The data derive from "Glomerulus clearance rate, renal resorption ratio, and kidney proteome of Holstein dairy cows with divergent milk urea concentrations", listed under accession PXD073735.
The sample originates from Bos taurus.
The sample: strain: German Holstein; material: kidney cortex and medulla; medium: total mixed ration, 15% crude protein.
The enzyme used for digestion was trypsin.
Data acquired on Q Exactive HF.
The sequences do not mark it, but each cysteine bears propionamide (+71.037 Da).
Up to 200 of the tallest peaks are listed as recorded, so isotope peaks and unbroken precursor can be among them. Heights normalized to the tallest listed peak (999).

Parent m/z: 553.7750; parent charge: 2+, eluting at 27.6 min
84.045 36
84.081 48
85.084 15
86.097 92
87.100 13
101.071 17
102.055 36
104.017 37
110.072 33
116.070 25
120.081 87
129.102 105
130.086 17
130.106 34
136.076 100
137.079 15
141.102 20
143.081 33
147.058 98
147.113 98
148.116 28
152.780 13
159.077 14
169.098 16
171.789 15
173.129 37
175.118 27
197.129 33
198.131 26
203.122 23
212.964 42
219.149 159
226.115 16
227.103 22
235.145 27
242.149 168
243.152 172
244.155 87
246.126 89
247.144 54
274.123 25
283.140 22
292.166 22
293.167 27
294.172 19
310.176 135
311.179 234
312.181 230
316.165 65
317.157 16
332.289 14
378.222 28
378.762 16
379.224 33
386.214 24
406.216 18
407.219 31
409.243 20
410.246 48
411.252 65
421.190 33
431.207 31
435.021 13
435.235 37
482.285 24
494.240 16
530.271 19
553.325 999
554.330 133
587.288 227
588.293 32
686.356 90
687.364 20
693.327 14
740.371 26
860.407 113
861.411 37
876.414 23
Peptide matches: {"FVCVGGSPNR": "99%"}
Modifications: only the fixed ones
Precursor mass error: +1.4 ppm
Share of listed intensity explained: 18%
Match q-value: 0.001
Protein: Uridine phosphorylase (UPP2, A0AAF6DLQ4)
Species: Bos taurus
Residues whose order the peaks leave open: F1-V2, G6-S7, P8-N9
Fragment annotation: 120.081 = immonium F; 175.118 = y1; 219.149 = a2; 247.144 = b2; 386.214 = y3; 421.190 = b3; 530.271 = y5; 587.288 = y6; 588.293 = y6 iso1; 686.356 = y7; 687.364 = y7 iso1; 860.407 = y8; 861.411 = y8 iso1